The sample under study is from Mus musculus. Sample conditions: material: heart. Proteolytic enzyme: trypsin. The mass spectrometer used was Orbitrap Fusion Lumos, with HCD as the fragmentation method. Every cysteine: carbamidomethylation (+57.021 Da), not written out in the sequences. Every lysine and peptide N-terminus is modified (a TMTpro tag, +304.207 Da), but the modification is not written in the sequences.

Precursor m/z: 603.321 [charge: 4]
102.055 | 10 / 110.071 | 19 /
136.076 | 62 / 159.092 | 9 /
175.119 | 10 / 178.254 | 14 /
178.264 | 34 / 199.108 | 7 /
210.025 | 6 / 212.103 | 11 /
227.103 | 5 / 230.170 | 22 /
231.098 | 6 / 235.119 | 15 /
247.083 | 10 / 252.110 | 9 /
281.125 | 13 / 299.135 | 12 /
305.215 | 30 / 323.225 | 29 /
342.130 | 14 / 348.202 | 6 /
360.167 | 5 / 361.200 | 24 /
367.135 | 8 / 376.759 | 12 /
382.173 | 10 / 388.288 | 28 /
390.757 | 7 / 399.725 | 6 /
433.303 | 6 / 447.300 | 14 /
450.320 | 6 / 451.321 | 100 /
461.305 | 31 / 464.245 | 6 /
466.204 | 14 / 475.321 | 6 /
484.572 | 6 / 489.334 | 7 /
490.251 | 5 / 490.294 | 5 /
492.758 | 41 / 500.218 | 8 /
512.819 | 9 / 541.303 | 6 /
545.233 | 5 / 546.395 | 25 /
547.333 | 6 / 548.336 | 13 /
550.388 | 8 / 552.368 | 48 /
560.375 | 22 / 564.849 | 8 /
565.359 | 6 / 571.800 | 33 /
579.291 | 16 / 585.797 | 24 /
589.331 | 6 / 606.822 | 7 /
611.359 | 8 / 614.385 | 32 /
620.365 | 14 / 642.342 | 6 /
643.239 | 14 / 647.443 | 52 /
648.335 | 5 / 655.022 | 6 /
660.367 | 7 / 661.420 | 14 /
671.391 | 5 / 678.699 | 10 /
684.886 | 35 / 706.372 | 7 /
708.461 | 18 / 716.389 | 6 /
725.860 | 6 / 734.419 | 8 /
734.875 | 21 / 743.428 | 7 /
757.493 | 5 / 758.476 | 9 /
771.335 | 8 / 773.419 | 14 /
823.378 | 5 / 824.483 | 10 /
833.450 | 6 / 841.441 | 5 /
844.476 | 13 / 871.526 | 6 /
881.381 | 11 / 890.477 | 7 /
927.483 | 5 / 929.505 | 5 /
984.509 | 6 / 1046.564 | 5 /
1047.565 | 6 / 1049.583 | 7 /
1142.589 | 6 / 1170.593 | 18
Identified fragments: 102.055 (immonium E), 110.071 (immonium H), 136.076 (immonium Y), 159.092 (immonium W), 281.125 (internal-PNS-H2O), 299.135 (internal-PNS), 305.215 (whole tag), 399.725 (b5 2+), 451.321 (y1), 461.305 (b2), 464.245 (b6 2+), 492.758 (b7 2+), 552.368 (y2), 585.797 (b8 2+), 708.461 (y4), 725.860 (b11-H2O 2+), 871.526 (y5), 927.483 (b6), 984.509 (b7), 1142.589 (a8), 1170.593 (b8)
Suggested sequence: GVHAEEGWPNSAYGVTK
P(correct): 99%
Also possible: nothing close
Modified residues: only the fixed ones; Chemical formula: C96[13C]14H166N24[15N]4O32; Matched intensity: 34%; Cleavages seen: 9 of 16; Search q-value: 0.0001; Protein's organism: Mus musculus; Order not shown by the fragments: G1-V2, H3-E5, P9-A12, G14-V15